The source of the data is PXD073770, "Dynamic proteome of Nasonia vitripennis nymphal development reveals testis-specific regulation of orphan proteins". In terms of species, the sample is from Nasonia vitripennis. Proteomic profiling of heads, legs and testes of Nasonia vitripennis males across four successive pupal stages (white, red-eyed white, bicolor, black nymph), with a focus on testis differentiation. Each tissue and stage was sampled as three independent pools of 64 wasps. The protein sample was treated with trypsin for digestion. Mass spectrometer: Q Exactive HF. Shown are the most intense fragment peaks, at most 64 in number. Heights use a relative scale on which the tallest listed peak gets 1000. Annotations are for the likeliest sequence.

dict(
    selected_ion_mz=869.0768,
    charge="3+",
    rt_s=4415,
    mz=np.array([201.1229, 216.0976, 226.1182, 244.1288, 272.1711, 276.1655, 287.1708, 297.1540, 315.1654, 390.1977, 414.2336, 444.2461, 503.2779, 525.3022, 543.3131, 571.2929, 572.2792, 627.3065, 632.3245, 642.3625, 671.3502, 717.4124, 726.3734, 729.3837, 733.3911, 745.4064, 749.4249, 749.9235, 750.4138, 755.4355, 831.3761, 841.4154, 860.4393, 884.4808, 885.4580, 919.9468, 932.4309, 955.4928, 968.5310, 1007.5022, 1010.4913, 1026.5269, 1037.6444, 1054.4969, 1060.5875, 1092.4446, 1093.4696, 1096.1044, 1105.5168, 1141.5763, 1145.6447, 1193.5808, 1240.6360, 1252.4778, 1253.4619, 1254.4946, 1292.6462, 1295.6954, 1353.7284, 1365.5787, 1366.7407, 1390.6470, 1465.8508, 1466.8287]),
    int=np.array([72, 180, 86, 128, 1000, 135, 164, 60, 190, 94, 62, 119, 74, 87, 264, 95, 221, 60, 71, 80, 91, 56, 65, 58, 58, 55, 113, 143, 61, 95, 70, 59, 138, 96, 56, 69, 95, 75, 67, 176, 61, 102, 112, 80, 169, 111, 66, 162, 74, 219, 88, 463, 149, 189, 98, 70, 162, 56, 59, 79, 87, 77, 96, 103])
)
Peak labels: y2 272.1711 | y6 572.2792 | y7 671.3502 | y8 831.3761 | y9 932.4309 | y10 1092.4446 | y11 1252.4778 | y12 1365.5787 | b7 755.4355 | b8 884.4808 | b9 955.4928 | b10 1026.5269 | b11 1141.5763 | b11++ 571.2929 | b12 1240.6360 | b13 1353.7284 | a3 244.1288
Assignment: AAEKELLEAADVIC[Carbamidomethyl]C[Carbamidomethyl]TC[Carbamidomethyl]VGAGDPR
Certainty: 99%
Not ruled out: none found
Formula: C106H177N31O39S3
Monoisotopic mass: 2604.1982 Da
Precursor error: +4.0 ppm
Bonds covered: 13 of 23
Protein: DNA helicase (A0A7M7GE33)
Organism: Nasonia vitripennis
Observed mass: 2604.209 Da
Residues the ladder does not order: A1-L7, G19-D22, P23-R24
Likely also present: VTDKVWFDIEIGGEK, 2+, precursor 868.45. Ions: b2 201.1229 | y4 390.1977 | b4 444.2461 | b5 543.3131 | y6 632.3245 | y7 745.4064 | y8 860.4393 | y9 1007.5022 | y10 1193.5808 | y11 1292.6462